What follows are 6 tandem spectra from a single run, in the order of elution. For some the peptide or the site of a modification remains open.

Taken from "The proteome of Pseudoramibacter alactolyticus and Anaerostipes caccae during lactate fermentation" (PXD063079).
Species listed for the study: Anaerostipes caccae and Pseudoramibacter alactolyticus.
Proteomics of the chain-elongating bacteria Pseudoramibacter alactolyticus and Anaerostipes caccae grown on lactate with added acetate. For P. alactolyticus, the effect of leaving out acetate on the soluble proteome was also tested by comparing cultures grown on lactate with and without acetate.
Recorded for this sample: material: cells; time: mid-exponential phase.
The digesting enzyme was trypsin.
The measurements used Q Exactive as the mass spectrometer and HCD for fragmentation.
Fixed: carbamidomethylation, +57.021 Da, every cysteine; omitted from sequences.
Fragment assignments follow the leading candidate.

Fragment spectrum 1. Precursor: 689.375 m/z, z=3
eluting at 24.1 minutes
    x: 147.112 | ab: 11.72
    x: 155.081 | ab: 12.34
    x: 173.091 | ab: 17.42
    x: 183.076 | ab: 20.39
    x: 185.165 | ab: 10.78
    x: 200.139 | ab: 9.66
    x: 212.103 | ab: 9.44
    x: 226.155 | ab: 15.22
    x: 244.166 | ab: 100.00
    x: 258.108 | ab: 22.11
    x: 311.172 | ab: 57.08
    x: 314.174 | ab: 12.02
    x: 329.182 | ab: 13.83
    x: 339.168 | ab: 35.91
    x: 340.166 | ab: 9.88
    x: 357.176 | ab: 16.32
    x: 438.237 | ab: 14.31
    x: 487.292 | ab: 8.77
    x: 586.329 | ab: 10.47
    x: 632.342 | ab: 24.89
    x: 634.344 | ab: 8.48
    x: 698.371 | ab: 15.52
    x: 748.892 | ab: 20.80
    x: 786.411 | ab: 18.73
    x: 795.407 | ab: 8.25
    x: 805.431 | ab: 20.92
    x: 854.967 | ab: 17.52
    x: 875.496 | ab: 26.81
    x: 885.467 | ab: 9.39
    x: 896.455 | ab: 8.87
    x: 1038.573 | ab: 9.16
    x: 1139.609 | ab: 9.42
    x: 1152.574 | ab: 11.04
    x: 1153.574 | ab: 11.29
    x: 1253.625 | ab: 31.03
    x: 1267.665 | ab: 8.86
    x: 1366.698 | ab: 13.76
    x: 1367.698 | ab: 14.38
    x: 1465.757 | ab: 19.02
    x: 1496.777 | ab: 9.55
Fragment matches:
147.11: y1 +K
244.17: y2 +P
487.29: y4 +KD
875.50: y7 +PYK
1038.57: y8 +Y
1139.61: y9 +T
1267.67: y11 +GA
634.34: y11 2+
698.37: y13 2+ +GA
1496.78: y14 +T
748.89: y14 2+
805.43: y15 2+ +L
854.97: y16 2+ +V
258.11: b3 +EAG
357.18: b4 +V
226.16: y2-H2O
183.08: b2-H2O
339.17: b4-H2O
438.24: b5-H2O
173.09: a2
329.18: a4
632.34: internal PYKKD
Candidate sequences:
  EAGVVLTGAGATYPYKKDPK isolated at M+1 | secure, 99%

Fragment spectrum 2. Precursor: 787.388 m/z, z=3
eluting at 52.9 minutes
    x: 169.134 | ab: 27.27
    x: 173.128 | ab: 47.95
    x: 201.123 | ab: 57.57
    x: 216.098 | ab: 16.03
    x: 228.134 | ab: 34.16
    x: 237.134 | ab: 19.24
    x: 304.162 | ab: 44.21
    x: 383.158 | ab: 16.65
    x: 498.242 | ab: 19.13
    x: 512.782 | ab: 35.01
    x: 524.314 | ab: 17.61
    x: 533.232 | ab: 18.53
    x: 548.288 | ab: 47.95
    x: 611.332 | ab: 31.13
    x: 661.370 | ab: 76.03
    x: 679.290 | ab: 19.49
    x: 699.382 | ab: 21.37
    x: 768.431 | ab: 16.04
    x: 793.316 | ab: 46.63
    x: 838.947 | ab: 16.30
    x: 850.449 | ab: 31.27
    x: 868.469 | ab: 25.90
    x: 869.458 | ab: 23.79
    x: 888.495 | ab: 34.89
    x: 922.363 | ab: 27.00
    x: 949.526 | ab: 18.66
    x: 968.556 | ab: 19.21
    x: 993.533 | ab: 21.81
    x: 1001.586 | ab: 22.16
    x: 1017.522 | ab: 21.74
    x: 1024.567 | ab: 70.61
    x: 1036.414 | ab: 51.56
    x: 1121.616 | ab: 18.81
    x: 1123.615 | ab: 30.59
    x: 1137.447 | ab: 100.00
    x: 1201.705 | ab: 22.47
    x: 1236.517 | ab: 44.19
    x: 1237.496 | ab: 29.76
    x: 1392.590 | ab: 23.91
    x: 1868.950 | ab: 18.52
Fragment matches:
304.16: y2 +ER
533.23: y4 +ND
793.32: y6 +ME
922.36: y7 +E
1036.41: y8 +N
1137.45: y9 +T
1236.52: y10 +V
1392.59: y12 +GV
237.13: b2 +VH
498.24: b4 +NF
611.33: b5 +L
868.47: b8 +GVT
1024.57: b10 +VG
512.78: b10 2+
1123.62: b11 +V
850.45: b8-H2O
949.53: b9-H2O
173.13: internal VT-CO
201.12: internal VT
216.10: internal TN
Candidate sequences:
  VHNFLGVTVGVVTNEMENDER isolated at M+1 | secure, 99%

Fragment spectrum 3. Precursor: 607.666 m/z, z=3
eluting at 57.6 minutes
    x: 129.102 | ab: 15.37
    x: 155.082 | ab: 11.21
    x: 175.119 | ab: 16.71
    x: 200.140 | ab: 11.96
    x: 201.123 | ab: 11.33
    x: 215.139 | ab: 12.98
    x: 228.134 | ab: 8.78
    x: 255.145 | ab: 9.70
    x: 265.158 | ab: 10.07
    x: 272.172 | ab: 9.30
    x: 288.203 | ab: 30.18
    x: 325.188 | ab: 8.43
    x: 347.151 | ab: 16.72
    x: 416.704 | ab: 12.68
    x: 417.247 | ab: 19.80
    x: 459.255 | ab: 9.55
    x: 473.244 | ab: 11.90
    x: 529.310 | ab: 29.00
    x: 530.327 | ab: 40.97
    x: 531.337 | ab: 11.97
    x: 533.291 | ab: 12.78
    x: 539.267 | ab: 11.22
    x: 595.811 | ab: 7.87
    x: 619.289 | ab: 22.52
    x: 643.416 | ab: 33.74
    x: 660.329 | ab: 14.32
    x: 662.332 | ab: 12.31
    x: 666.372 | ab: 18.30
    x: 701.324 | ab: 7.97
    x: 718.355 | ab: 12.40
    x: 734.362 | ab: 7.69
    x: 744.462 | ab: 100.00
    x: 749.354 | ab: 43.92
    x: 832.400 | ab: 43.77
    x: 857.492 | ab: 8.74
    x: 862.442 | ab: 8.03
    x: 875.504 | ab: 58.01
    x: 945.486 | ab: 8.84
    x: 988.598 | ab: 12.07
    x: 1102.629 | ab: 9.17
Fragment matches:
175.12: y1 +R
288.20: y2 +L
417.25: y3 +E
530.33: y4 +L
643.42: y5 +L
744.46: y6 +T
875.50: y7 +M
988.60: y8 +L
1102.63: y9 +N
619.29: b6
718.36: b7 +V
832.40: b8 +N
416.70: b8 2+
945.49: b9 +L
473.24: b9 2+
857.49: y7-H2O
701.32: b7-NH3
200.14: internal NL-CO
215.14: internal TL
228.13: internal NL
Candidate sequences:
  M(ox)KGQTGVNLMTLLELR isolated at M+1 | secure, 99%

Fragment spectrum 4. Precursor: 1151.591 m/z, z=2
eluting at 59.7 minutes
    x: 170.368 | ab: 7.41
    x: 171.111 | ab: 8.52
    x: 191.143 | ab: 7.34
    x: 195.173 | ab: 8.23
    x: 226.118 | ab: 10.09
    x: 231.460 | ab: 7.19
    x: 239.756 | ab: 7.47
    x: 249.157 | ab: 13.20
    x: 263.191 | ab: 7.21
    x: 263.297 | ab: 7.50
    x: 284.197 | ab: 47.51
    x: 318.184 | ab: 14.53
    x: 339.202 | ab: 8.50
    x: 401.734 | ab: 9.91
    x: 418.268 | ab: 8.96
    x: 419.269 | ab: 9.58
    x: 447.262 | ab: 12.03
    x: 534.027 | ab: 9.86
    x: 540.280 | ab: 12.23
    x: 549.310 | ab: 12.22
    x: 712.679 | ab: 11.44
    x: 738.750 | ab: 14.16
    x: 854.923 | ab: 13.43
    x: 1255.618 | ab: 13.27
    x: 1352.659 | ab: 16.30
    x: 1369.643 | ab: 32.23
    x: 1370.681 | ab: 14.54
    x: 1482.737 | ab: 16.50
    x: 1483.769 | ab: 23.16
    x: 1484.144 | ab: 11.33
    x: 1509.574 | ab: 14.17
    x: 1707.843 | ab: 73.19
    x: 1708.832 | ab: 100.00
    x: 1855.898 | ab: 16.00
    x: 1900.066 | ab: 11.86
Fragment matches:
418.27: y4
1255.62: y11
1369.64: y12 +N
1482.74: y13 +I
1707.84: y15 +PQ
171.11: b2 +GI
284.20: b3 +L
447.26: b4 +Y
419.27: a4
339.20: internal PQI
1708.83: y15 isotope
Candidate sequences:
  GILYFPQINTEYDSIEGTIK isolated at M+1 | favoured, 65%
  GILYFPQ(deam)INTEYDSIEGTIK | outside chance, 20%

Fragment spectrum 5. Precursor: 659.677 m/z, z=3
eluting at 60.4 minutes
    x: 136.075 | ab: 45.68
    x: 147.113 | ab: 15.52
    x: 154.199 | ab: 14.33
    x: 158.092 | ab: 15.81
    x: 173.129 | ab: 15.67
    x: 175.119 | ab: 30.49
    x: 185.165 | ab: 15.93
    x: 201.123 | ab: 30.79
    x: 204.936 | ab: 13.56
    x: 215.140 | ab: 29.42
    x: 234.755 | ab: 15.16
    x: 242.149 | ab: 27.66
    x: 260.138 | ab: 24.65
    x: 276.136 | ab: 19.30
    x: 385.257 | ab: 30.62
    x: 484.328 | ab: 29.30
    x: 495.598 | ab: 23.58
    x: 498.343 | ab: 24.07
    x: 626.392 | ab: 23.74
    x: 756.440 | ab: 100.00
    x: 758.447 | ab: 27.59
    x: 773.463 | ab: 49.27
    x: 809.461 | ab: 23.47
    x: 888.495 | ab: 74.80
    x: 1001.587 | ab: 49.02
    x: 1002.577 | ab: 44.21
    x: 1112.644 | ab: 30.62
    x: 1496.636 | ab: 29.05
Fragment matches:
175.12: y1 +R
385.26: y3 +PL
498.34: y4 +L
626.39: y5 +Q
773.46: y6 +F
888.50: y7 +D
1001.59: y8 +L
158.09: y1-NH3
756.44: y6-NH3
260.14: a2
215.14: internal TI
242.15: internal IQ
276.14: internal FQ
Candidate sequences:
  TWQCGTIQLDFQLPLR isolated at M+1 | probable, 90%

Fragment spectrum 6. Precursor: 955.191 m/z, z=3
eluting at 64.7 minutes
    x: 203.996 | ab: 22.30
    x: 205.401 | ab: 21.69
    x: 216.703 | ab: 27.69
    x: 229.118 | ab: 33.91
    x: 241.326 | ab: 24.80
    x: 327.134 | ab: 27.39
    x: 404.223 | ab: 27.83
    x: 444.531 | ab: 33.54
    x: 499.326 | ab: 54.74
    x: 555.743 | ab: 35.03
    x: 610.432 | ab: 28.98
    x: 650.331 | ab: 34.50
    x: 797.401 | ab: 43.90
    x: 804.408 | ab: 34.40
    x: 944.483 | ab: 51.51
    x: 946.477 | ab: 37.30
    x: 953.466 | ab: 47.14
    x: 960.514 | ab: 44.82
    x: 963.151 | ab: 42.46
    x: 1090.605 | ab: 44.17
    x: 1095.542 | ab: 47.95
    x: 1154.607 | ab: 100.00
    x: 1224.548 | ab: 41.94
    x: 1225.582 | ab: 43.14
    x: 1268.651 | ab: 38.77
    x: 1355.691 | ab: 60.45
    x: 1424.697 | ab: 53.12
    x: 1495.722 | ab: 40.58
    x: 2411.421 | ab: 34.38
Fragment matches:
650.33: y6
797.40: y7 +F
1154.61: y10 +PLF
1268.65: y11 +N
1355.69: y12 +S
499.33: b5
1090.61: y10-CH4SO
Candidate sequences:
  SKGLLPEDAKEILLSNPLFFGATM(ox)VR isolated at M+1 | probable, 90%